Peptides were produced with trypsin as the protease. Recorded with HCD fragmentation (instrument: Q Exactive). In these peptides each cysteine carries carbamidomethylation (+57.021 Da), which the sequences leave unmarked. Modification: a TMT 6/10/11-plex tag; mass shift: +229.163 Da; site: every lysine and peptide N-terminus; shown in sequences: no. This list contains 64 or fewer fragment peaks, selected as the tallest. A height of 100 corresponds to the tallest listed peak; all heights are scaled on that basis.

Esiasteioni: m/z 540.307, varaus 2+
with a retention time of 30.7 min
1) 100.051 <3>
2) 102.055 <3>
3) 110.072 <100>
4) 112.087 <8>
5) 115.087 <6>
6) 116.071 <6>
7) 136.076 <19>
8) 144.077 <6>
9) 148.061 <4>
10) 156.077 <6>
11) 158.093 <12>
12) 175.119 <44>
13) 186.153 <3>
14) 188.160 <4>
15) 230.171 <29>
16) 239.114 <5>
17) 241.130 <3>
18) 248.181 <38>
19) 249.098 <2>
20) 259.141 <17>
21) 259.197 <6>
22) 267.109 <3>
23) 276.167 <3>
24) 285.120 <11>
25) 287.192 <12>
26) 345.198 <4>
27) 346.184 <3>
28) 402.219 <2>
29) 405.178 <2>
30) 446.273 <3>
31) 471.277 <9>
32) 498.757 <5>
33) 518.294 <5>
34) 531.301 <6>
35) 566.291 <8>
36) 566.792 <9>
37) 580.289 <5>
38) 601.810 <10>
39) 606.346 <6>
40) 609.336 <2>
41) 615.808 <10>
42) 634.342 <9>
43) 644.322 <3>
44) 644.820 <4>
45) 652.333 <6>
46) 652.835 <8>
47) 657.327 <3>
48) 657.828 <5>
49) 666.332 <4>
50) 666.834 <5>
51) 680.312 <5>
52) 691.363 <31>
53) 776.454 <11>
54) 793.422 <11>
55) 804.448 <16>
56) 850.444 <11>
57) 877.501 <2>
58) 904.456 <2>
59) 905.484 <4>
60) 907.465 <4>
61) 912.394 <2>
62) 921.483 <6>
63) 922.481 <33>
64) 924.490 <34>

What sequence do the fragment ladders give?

Precursor m/z 540.307, charge 2+, neutral mass 1078.599 Da.

y series, reading in from the C-terminus, initial value water plus a proton (19.018):
y1 175.119: +156.101 = R
y2 276.167: +101.048 = T
y4 446.273: +170.106 = a gap, perhaps A + V, or G + L/I
y5 609.336: +163.063 = Y
y7 793.422: +184.086 = a gap, perhaps P + S
From the final y ion to the whole peptide (MH+): 286.18 = G with the terminal +229.16

For the b series, read from the N-terminus and start from a proton (1.007):
b1 287.192: +286.185 = G with the terminal +229.16
b3 471.277: +184.085 = a gap, perhaps P + S
b4 634.342: +163.065 = Y
b5 691.363: +57.021 = G
b6 804.448: +113.085 = L/I
Interval from the last b ion to the full peptide (MH+ less H2O): 257.15 = a gap, perhaps R + T

Sequence with mass gaps: G[184.085 Da]YGLTR. L stands for leucine or isoleucine, which have the same mass.

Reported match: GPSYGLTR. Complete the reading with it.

PS weighs 184.085, for the gap of 184.085.
Its calculated mass is 1078.597 Da, and the precursor gives 1078.599.

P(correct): 0.99
Interpreted peaks: 112.087 -> imm(R-NH3), 136.076 -> imm(Y), 158.093 -> y(1)-NH3, 175.119 -> y(1), 230.171 -> intact tag, 259.141 -> y(2)-NH3, 259.197 -> a(1), 276.167 -> y(2), 287.192 -> b(1), 405.178 -> PSYG internal, 446.273 -> y(4), 471.277 -> b(3), 531.301 -> precursor-H2O^2, 606.346 -> a(4), 609.336 -> y(5), 634.342 -> b(4), 691.363 -> b(5), 776.454 -> a(6), 793.422 -> y(7), 804.448 -> b(6)